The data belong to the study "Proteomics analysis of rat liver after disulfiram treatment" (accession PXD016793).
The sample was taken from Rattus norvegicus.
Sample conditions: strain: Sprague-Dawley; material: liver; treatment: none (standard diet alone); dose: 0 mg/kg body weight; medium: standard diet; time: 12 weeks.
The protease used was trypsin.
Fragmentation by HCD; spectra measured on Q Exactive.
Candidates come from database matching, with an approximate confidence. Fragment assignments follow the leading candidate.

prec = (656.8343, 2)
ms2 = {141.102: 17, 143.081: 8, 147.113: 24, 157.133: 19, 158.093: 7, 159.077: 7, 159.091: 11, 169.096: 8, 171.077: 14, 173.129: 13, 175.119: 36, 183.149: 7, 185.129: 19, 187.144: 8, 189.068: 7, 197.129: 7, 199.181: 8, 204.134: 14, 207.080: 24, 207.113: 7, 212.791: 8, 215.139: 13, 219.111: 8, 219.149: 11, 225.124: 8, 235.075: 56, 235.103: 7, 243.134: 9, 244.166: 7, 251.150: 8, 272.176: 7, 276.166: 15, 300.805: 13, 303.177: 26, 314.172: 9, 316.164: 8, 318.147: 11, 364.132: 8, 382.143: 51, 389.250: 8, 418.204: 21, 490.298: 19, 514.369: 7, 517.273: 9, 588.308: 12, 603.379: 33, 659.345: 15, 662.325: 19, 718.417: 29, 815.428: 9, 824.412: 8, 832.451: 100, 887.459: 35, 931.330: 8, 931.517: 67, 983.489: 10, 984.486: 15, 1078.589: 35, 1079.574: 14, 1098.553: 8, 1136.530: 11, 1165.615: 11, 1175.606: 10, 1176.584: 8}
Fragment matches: y1-17 158.093; b2-64 171.077; y1 175.119; LT-28 internal 187.144; LT-18 internal 197.129; a2 207.080; LT internal 215.139; b2 235.075; y2 276.166; b3-64 318.147; b3-18 364.132; b3 382.143; y3 389.250; y4 490.298; y5 603.379; y6 718.417; y7-17 815.428; y7 832.451; y8 931.517; y9 1078.589; y10 1165.615
Best candidate: M(ox)SFVNDLTITR
Match confidence: near certain, 99%
Lower-ranked matches: -
PTMs: oxidation on M1
Molecular formula: C56H93N15O19S
Calculated monoisotopic mass: 1311.6493 Da
Mass error: +3.6 ppm
Intensity explained: 52%
Bond coverage: 10 of 10
Residues whose order the peaks leave open: none
Probably mixed in: LASTLVHLGEYQAAVDGAR, charge 3, m/z 657.68; its peaks: b2 185.129; y3 303.177; y4 418.204; y5 517.273; y6 588.308; y7 659.345; y11 1136.530